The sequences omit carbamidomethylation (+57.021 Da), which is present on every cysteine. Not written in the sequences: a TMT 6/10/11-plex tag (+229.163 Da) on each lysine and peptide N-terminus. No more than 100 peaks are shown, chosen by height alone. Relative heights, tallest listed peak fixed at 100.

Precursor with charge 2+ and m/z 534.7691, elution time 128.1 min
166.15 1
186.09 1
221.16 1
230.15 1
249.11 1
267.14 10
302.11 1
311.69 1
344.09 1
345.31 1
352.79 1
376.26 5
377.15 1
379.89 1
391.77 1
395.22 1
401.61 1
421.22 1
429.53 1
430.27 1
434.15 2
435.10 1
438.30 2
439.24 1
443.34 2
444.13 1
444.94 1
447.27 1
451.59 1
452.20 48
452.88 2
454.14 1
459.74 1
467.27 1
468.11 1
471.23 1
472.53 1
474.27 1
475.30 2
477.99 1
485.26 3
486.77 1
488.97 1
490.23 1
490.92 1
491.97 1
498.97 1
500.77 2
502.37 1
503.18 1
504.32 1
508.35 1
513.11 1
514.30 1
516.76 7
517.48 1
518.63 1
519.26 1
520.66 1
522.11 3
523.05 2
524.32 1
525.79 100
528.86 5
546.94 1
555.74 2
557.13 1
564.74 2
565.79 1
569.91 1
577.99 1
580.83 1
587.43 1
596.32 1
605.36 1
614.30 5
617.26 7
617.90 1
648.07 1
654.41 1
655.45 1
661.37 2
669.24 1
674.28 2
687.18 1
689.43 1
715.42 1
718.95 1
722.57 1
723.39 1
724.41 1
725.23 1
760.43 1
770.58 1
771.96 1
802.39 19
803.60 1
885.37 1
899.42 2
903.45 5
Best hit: NCIGQTF
Conf.: 98%
PTMs: only the fixed ones; Share of listed intensity explained: 67%; Measured neutral mass: 1067.524 Da; Cleavage: one end was not made by the enzyme; Order not shown by the fragments: N1-I3, G4-Q5
Explained peaks: 267.14 is y2; 452.20 is y4; 525.79 is p-H2O^2; 617.26 is b3; 802.39 is b5; 903.45 is b6

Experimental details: Sample species: Rattus norvegicus. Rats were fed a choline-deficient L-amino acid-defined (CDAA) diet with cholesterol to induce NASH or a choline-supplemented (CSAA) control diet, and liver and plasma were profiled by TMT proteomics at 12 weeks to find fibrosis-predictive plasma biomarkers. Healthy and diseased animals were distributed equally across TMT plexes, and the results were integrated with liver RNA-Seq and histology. Sample details: strain: Han Wistar (RjHan:WI); time: 12 weeks on diet; diet: CDAA and CSAA animals mixed in one TMT plex. The enzyme used for digestion was trypsin. Mass spectrometer Orbitrap Fusion Lumos, fragmentation CID. The fragment scans are low resolution (about ±0.5 m/z).